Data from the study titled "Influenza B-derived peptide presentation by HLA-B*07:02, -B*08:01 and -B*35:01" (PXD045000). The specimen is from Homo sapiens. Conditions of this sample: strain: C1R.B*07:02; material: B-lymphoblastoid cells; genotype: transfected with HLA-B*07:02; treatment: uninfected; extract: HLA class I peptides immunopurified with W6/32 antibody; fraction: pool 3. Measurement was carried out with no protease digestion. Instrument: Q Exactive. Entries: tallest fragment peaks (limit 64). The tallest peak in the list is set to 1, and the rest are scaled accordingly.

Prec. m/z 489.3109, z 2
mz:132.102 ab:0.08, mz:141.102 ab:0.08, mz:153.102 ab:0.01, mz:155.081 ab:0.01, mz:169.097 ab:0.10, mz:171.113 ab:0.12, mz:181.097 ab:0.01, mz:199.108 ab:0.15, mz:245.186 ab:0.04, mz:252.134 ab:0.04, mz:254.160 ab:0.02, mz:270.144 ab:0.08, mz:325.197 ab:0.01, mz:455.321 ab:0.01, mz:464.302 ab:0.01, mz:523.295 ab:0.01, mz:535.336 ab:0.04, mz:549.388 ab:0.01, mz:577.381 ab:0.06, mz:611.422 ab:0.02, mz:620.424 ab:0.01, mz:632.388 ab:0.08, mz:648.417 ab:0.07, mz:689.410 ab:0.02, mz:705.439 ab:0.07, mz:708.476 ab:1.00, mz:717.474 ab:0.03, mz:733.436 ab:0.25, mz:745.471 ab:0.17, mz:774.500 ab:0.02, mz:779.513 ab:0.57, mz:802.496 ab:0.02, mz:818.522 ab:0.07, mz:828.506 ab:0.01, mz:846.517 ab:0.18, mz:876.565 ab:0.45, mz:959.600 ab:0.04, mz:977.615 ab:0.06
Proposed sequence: TPAPRPLLL, high, 99%
PTMs: none; Molecular formula: C46H80N12O11; Intensity explained: 88%; Backbone bonds with an ion: 7 of 8; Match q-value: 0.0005; Source protein: SH3 domain-containing protein 19 (SH3D19, Q5HYK7); Residues: 137-145; Protein's organism: Homo sapiens; Neutral mass: 976.607 Da; Order not shown by the fragments: P6-L7
Fragment matches: 132.102 (y1), 141.102 (internal-PA-CO), 169.097 (internal-PA), 171.113 (a2), 181.097 (b2-H2O), 199.108 (b2), 245.186 (y2), 252.134 (b3-H2O), 254.160 (internal-PR), 270.144 (b3), 325.197 (internal-APR), 455.321 (y4), 523.295 (b5), 577.381 (internal-PRPLL), 611.422 (y5), 632.388 (internal-PAPRPL), 705.439 (a7), 708.476 (y6), 733.436 (b7), 779.513 (y7), 818.522 (a8), 828.506 (b8-H2O), 846.517 (b8), 876.565 (y8), 977.615 (prec)